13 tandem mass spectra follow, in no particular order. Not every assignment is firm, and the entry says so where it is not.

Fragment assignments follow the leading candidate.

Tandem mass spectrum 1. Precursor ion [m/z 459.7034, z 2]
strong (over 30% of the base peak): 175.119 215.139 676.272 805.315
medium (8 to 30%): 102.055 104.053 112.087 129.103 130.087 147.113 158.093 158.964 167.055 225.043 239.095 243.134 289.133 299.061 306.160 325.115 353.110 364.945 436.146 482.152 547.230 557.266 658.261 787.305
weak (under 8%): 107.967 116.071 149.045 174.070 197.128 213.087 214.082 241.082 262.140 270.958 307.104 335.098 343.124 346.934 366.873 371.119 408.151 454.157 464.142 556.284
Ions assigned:
mz,ion
175.119,y1+
306.160,y2+
547.230,y5+
676.272,y6+
805.315,y7+
243.134,b2+
158.093,y1-NH3+
289.133,y2-NH3+
658.261,y6-H2O+
787.305,y7-H2O+
215.139,a2+
371.119,EN[Ammonia-loss]GS internal
102.055,imm. E
104.053,imm. M
112.087,imm. R-NH3
ID: IEEN[Ammonia-loss]GSMR [0.70] or something else [0.30]

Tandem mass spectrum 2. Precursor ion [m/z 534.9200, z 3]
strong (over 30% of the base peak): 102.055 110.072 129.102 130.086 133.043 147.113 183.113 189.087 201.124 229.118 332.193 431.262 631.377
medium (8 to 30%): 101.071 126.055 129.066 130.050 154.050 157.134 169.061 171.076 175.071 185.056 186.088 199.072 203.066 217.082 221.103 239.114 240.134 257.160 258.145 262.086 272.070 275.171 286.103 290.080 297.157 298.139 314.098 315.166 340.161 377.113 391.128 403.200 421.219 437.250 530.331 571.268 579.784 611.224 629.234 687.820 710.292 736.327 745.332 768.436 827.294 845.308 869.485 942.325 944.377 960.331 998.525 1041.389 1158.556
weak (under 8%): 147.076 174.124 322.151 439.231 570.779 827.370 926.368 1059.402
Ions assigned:
mz,ion
147.113,y1+
275.171,y2+
332.193,y3+
431.262,y4+
530.331,y5+
631.377,y6+
768.436,y7+
869.485,y8+
998.525,y9+
1158.556,y10+
579.784,y10++
687.820,y12++
745.332,y13++
229.118,b2+
129.102,y1-H2O+
130.086,y1-NH3+
257.160,y2-H2O+
258.145,y2-NH3+
315.166,y3-NH3+
570.779,y10-H2O++
571.268,y10-NH3++
736.327,y13-H2O++
298.139,b3-H2O+
201.124,a2+
175.071,DS-CO internal
185.056,DS-H2O internal
186.088,GQ internal
189.087,SE-CO internal
199.072,SE-H2O internal
203.066,DS internal
217.082,SE internal
221.103,TH-H2O internal
239.114,TH internal
262.086,EC[Carbamidomethyl]-CO internal
272.070,EC[Carbamidomethyl]-H2O internal
290.080,EC[Carbamidomethyl] internal
322.151,THT-H2O internal
340.161,THT internal
377.113,SEC[Carbamidomethyl] internal
391.128,C[Carbamidomethyl]Q[Deamidated]T internal
437.250,HTVV internal
439.231,THTV internal
101.071,imm. Q
102.055,imm. E
110.072,imm. H
133.043,imm. C(cam)
ID: LDSEC[Carbamidomethyl]Q[Deamidated]THTVVGQK [0.99]
Elemental formula: C65H107N19O26S | Calculated mass: 1601.7355 Da | Matched intensity: 77% | Stretches of unproven order: S3-E4

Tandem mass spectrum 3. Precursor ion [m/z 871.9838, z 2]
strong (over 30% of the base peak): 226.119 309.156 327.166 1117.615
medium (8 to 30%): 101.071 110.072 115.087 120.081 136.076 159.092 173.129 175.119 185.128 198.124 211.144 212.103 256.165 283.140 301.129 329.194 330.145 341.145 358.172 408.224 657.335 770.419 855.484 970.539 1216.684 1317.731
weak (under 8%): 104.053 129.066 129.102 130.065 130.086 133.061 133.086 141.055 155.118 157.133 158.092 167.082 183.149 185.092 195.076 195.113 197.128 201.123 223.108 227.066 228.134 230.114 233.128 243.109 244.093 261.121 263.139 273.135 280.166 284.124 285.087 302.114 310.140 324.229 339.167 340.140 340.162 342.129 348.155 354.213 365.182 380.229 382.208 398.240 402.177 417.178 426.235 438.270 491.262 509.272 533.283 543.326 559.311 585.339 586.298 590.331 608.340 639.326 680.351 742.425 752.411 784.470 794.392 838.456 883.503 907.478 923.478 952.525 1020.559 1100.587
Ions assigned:
mz,ion
263.139,y2+
533.283,y4+
680.351,y5+
794.392,y6+
907.478,y7+
1020.559,y8+
1117.615,y9+
559.311,y9++
1216.684,y10+
1317.731,y11+
201.123,b2+
426.235,b4+
1100.587,y9-NH3+
280.166,b3-H2O+
408.224,b4-H2O+
509.272,b5-H2O+
608.340,b6-H2O+
173.129,a2+
398.240,a4+
309.156,PQT-H2O internal
324.229,PLL internal
327.166,PQT internal
438.270,PLLN internal
585.339,PLLNF internal
101.071,imm. Q
120.081,imm. F
ID: SLPQTVPLLNFNRPF [0.99]
Elemental formula: C82H127N21O21 | Calculated mass: 1741.9515 Da | Matched intensity: 39% | Specificity: one end was not made by the enzyme | Stretches of unproven order: S1-L2, P3-Q4, N12-R13, P14-F15

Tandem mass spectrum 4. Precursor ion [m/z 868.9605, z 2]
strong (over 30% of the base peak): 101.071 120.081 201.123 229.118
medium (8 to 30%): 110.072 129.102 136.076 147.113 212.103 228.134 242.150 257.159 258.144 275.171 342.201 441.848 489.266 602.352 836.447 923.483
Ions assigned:
mz,ion
147.113,y1+
275.171,y2+
489.266,y4+
602.352,y5+
836.447,y7+
923.483,y8+
229.118,b2+
342.201,b3+
129.102,y1-H2O+
257.159,y2-H2O+
258.144,y2-NH3+
201.123,a2+
228.134,VQ internal
242.150,LQ internal
101.071,imm. Q
120.081,imm. F
ID: DLLQTELSSFLDVQK isolated at M+1 [0.99]
Elemental formula: C77H126N18O27 | Calculated mass: 1734.9040 Da | Matched intensity: 87% | Stretches of unproven order: D1-L2, Q4-L7, S9-F10, D12-V13

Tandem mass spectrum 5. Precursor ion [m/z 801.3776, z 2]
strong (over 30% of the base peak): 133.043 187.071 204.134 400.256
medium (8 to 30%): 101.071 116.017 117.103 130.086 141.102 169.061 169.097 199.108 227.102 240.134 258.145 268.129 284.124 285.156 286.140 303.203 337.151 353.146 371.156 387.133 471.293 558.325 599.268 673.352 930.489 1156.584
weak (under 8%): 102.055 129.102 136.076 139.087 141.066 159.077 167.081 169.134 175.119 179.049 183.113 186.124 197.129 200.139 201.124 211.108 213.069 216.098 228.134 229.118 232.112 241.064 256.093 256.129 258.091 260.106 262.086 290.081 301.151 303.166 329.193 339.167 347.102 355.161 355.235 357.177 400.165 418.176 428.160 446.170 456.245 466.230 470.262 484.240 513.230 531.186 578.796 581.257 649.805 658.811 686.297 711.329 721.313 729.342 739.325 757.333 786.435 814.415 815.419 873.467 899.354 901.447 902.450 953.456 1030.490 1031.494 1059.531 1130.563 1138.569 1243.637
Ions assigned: -
ID: no peptide assigned

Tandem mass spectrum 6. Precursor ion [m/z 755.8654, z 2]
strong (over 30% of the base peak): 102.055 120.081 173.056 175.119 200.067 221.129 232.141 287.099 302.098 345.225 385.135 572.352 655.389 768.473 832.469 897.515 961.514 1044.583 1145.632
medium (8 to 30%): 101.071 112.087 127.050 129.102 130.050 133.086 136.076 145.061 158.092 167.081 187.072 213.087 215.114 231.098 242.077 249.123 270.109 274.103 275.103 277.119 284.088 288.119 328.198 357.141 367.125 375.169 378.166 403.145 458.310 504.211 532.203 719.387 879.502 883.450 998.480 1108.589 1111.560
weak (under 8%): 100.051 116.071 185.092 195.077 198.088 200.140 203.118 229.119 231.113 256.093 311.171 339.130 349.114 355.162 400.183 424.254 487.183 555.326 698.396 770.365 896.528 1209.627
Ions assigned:
mz,ion
175.119,y1+
232.141,y2+
345.225,y3+
458.310,y4+
572.352,y5+
719.387,y6+
832.469,y7+
961.514,y8+
1108.589,y9+
1209.627,y10+
173.056,b2+
302.098,b3+
403.145,b4+
158.092,y1-NH3+
215.114,y2-NH3+
328.198,y3-NH3+
555.326,y5-NH3+
655.389,y6-CH4SO+
768.473,y7-CH4SO+
897.515,y8-CH4SO+
1044.583,y9-CH4SO+
1145.632,y10-CH4SO+
284.088,b3-H2O+
385.135,b4-H2O+
532.203,b5-H2O+
145.061,a2+
274.103,a3+
187.072,GE internal
213.087,ET-H2O internal
221.129,TF-CO internal
231.098,ET internal
231.113,TF-H2O internal
249.123,TF internal
270.109,GET-H2O internal
277.119,FQ[Deamidated] internal
288.119,GET internal
375.169,LM[Oxidation]N internal
378.166,ETF internal
504.211,Q[Deamidated]LM[Oxidation]N internal
102.055,imm. E
112.087,imm. R-NH3
120.081,imm. F
ID: DGETFQ[Deamidated]LM[Oxidation]NLLGR [0.99]
Elemental formula: C64H103N17O23S | Calculated mass: 1509.7133 Da | Matched intensity: 75% | Stretches of unproven order: D1-G2

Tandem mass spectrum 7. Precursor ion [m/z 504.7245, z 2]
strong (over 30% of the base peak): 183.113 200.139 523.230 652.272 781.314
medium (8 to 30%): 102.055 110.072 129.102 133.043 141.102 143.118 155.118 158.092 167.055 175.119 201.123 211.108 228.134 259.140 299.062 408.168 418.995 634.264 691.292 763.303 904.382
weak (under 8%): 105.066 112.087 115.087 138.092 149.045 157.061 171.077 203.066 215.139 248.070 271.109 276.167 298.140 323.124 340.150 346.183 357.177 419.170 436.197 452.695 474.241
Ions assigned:
mz,ion
175.119,y1+
276.167,y2+
436.197,y3+
523.230,y4+
652.272,y5+
781.314,y6+
228.134,b2+
357.177,b3+
158.092,y1-NH3+
259.140,y2-NH3+
419.170,y3-NH3+
634.264,y5-H2O+
763.303,y6-H2O+
211.108,b2-NH3+
340.150,b3-NH3+
200.139,a2+
248.070,SC[Carbamidomethyl] internal
102.055,imm. E
112.087,imm. R-NH3
133.043,imm. C(cam)
ID: NLEESC[Carbamidomethyl]TR [0.99]
Elemental formula: C38H65N13O17S | Calculated mass: 1007.4342 Da | Matched intensity: 59% | Specificity: one end was not made by the enzyme | Stretches of unproven order: N1-L2

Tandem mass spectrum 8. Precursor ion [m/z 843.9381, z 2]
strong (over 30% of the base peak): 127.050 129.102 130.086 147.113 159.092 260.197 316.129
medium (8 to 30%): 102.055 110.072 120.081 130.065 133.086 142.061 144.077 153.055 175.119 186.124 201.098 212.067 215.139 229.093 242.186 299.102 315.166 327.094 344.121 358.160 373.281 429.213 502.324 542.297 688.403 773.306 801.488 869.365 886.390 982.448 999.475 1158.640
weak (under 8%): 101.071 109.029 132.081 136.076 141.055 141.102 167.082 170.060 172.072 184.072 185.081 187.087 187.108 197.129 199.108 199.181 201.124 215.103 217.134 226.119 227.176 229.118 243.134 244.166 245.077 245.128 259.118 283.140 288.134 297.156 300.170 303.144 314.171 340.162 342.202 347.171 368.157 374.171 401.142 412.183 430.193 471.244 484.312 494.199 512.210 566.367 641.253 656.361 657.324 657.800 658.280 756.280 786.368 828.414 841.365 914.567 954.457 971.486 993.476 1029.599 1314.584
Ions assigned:
mz,ion
147.113,y1+
260.197,y2+
373.281,y3+
502.324,y4+
688.403,y5+
801.488,y6+
914.567,y7+
1029.599,y8+
1158.640,y9+
172.072,b1+
229.093,b2+
344.121,b3+
401.142,b4+
658.280,b6+
773.306,b7+
886.390,b8+
999.475,b9+
1314.584,b11+
657.800,b11++
129.102,y1-H2O+
130.086,y1-NH3+
242.186,y2-H2O+
484.312,y4-H2O+
212.067,b2-NH3+
327.094,b3-NH3+
512.210,b5-NH3+
641.253,b6-NH3+
756.280,b7-NH3+
869.365,b8-NH3+
982.448,b9-NH3+
144.077,a1+
201.098,a2+
316.129,a3+
971.486,a9+
186.124,GK internal
199.181,LI-CO internal
201.124,DL-CO internal
215.139,EI-CO internal
227.176,LI internal
229.118,DL internal
243.134,EI internal
245.077,ED internal
297.156,GKE-H2O internal
300.170,IW internal
315.166,GKE internal
342.202,DLI internal
358.160,EDL internal
429.213,IWE internal
430.193,DGKE internal
471.244,EDLI internal
542.297,LIWE internal
102.055,imm. E
159.092,imm. W
ID: [Carbamidomethyl]-NGDGKEDLIWEILK [0.70] or something else [0.30]

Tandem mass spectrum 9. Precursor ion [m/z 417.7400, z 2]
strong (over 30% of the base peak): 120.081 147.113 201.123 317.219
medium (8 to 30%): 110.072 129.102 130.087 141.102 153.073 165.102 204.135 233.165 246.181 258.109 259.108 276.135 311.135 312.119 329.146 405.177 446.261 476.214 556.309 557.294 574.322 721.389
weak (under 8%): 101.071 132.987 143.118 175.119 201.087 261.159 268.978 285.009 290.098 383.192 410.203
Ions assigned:
mz,ion
147.113,y1+
246.181,y2+
317.219,y3+
446.261,y4+
574.322,y5+
721.389,y6+
261.159,b2+
129.102,y1-H2O+
130.087,y1-NH3+
557.294,y5-NH3+
233.165,a2+
201.087,Q[Deamidated]A internal
258.109,QQ[Deamidated] internal
276.135,FQ internal
329.146,QQ[Deamidated]A internal
405.177,FQQ[Deamidated] internal
476.214,FQQ[Deamidated]A internal
101.071,imm. Q
120.081,imm. F
ID: IFQQ[Deamidated]AVK [0.98]
Elemental formula: C39H63N9O11 | Calculated mass: 833.4647 Da | Matched intensity: 67% | Stretches of unproven order: none

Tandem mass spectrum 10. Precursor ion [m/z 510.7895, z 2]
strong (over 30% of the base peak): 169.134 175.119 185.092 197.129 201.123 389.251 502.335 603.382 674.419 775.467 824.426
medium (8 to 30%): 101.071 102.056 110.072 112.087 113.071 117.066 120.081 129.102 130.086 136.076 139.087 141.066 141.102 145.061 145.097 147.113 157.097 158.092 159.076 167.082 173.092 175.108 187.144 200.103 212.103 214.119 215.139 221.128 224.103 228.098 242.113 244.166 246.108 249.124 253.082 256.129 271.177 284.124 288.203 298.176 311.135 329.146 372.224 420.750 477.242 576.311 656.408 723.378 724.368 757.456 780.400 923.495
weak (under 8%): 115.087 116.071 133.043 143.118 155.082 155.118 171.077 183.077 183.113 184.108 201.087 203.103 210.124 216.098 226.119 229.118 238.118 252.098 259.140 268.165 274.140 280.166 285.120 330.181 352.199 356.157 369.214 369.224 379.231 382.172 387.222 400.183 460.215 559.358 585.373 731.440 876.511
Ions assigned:
mz,ion
175.119,y1+
288.203,y2+
389.251,y3+
502.335,y4+
603.382,y5+
674.419,y6+
775.467,y7+
876.511,y8+
145.061,b2+
246.108,b3+
158.092,y1-NH3+
271.177,y2-NH3+
372.224,y3-NH3+
585.373,y5-H2O+
656.408,y6-H2O+
757.456,y7-H2O+
379.231,y7-H2O++
228.098,b3-H2O+
329.146,b4-H2O+
400.183,b5-H2O+
117.066,a2+
256.129,TTA-H2O internal
274.140,TTA internal
387.222,TATL internal
112.087,imm. R-NH3
ID: SGTTATLTIR [0.99]
Elemental formula: C42H77N13O16 | Calculated mass: 1019.5611 Da | Matched intensity: 38% | Specificity: one end was not made by the enzyme | Stretches of unproven order: S1-G2

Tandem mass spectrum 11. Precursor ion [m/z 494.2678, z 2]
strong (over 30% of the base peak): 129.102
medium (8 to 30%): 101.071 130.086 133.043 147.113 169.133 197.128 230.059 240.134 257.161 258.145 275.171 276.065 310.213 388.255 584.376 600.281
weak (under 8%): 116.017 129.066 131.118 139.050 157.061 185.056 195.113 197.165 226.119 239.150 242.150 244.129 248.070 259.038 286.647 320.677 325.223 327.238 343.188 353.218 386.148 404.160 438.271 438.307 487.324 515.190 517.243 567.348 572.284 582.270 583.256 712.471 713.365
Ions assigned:
mz,ion
147.113,y1+
275.171,y2+
388.255,y3+
487.324,y4+
584.376,y5+
712.471,y6+
276.065,b2+
404.160,b3+
600.281,b5+
713.365,b6+
129.102,y1-H2O+
130.086,y1-NH3+
257.161,y2-H2O+
258.145,y2-NH3+
567.348,y5-NH3+
386.148,b3-H2O+
582.270,b5-H2O+
583.256,b5-NH3+
133.043,a1+
248.070,a2+
572.284,a5+
310.213,PVL internal
325.223,KPV internal
438.271,PVLQ internal
438.307,KPVL internal
101.071,imm. Q
ID: C[Carbamidomethyl]DKPVLQK [0.99]
Elemental formula: C42H74N12O13S | Calculated mass: 986.5219 Da | Matched intensity: 69% | Specificity: one end was not made by the enzyme | Stretches of unproven order: C1-D2

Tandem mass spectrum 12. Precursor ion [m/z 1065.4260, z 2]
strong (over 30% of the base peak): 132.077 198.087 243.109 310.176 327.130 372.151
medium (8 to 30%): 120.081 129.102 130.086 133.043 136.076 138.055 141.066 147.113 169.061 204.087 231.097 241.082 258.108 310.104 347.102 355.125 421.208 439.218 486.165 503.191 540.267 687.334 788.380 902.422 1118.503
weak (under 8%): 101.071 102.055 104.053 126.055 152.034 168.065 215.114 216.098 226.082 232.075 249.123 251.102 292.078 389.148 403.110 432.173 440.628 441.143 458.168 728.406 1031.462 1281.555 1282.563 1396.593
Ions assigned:
mz,ion
147.113,y1+
310.176,y2+
439.218,y3+
540.267,y4+
687.334,y5+
788.380,y6+
902.422,y7+
1031.462,y8+
1118.503,y9+
1281.555,y10+
1396.593,y11+
243.109,b2+
372.151,b3+
503.191,b4+
129.102,y1-H2O+
130.086,y1-NH3+
421.208,y3-H2O+
226.082,b2-NH3+
355.125,b3-NH3+
486.165,b4-NH3+
215.114,a2+
198.087,NT-H2O internal
216.098,NT internal
231.097,TE internal
232.075,C[Carbamidomethyl]A internal
249.123,TF internal
251.102,YS internal
258.108,QE internal
292.078,MC[Carbamidomethyl] internal
347.102,C[Carbamidomethyl]AD internal
389.148,QEM internal
432.173,SENT internal
101.071,imm. Q
102.055,imm. E
104.053,imm. M
120.081,imm. F
133.043,imm. C(cam)
136.076,imm. Y
1282.563,y10+ M+1
ID: [Carbamidomethyl]-GQEMC[Carbamidomethyl]ADYSENTFTEYK [0.65] or something else [0.35]

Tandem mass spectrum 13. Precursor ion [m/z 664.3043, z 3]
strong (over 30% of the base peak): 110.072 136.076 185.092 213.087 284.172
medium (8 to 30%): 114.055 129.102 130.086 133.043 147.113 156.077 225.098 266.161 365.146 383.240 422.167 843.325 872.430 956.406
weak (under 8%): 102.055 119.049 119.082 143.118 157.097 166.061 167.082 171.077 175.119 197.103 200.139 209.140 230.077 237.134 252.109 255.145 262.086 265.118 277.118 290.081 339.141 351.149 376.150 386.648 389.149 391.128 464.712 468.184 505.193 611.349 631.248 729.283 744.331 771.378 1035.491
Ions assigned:
mz,ion
147.113,y1+
284.172,y2+
383.240,y3+
611.349,y5+
771.378,y6+
872.430,y7+
1035.491,y8+
213.087,b2+
376.150,b3+
505.193,b4+
729.283,b6+
365.146,b6++
843.325,b7+
422.167,b7++
956.406,b8+
129.102,y1-H2O+
130.086,y1-NH3+
266.161,y2-H2O+
185.092,a2+
197.103,SH-CO internal
209.140,VH-CO internal
225.098,SH internal
237.134,VH internal
252.109,HN internal
262.086,TC[Carbamidomethyl] internal
265.118,YT internal
290.081,C[Carbamidomethyl]E internal
339.141,SHN internal
389.149,C[Carbamidomethyl]EV internal
391.128,TC[Carbamidomethyl]E internal
468.184,ESHN internal
102.055,imm. E
110.072,imm. H
133.043,imm. C(cam)
136.076,imm. Y
ID: [Delta:H(2)C(2)]-ADYESHNLYTC[Carbamidomethyl]EVVHK [0.85] or something else [0.15]
Calculated mass: 1989.8891 Da | Matched intensity: 85% | Stretches of unproven order: A1-D2, S5-H6, E12-V13

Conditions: The biological material was derived from Rattus norvegicus. The study defines the protein composition of scent marks deposited by female rats and compares it with voided urine and clitoral gland extracts to identify the tissue origin of scent proteins. Samples come from Brown Norway and Wistar Han laboratory females and from wild-caught females, and were analysed by label-free quantitative proteomics. Digestion enzyme: trypsin.